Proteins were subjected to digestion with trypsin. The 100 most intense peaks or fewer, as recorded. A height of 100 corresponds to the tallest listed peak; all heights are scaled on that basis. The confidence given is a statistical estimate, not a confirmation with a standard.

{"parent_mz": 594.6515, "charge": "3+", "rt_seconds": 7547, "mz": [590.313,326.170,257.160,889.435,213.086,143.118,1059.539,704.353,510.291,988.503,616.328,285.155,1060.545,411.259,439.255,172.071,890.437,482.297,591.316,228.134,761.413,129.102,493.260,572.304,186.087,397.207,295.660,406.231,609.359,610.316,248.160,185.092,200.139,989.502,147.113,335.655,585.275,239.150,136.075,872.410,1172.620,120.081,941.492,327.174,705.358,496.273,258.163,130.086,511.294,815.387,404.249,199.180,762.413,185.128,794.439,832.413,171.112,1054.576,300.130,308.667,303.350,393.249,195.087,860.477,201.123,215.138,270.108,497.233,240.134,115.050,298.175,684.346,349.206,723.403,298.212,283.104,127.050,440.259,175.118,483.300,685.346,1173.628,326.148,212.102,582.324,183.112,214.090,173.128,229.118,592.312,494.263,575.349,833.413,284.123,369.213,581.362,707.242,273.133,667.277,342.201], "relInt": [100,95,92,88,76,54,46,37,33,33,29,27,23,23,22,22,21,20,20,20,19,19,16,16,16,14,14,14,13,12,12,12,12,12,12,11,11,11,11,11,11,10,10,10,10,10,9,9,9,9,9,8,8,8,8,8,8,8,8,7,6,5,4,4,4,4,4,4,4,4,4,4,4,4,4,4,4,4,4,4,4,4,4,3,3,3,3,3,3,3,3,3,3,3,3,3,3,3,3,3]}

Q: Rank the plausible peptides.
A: GGGIPDLIAVGQNPSGTTK
Confidence: 0.99
Other candidates: none found

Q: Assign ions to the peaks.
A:
  115.050 b2
  129.102 y1-18
  130.086 y1-17
  147.113 y1
  172.071 b3
  228.134 internal-GGI
  248.160 y2
  257.160 a4
  258.163 a4+i
  285.155 b4
  295.660 y6^2
  298.212 internal-LIA
  300.130 internal-GQN
  326.170 internal-IPD
  327.174 internal-IPD+i
  342.201 internal-DLI
  349.206 y3
  406.231 y4
  439.255 internal-IPDL
  440.259 internal-IPDL+i
  493.260 y5
  494.263 y5+i
  497.233 b6
  510.291 internal-PDLIA
  511.294 internal-PDLIA+i
  572.304 y6-18
  582.324 a7
  590.313 y6
  591.316 y6+i
  592.312 b7-18
  609.359 internal-PDLIAV
  610.316 b7
  704.353 y7
  705.358 y7+i
  723.403 b8
  794.439 b9
  815.387 y8-17
  832.413 y8
  833.413 y8+i
  872.410 y9-17
  889.435 y9
  890.437 y9+i
  988.503 y10
  989.502 y10+i
  1059.539 y11
  1060.545 y11+i
  1172.620 y12
  1173.628 y12+i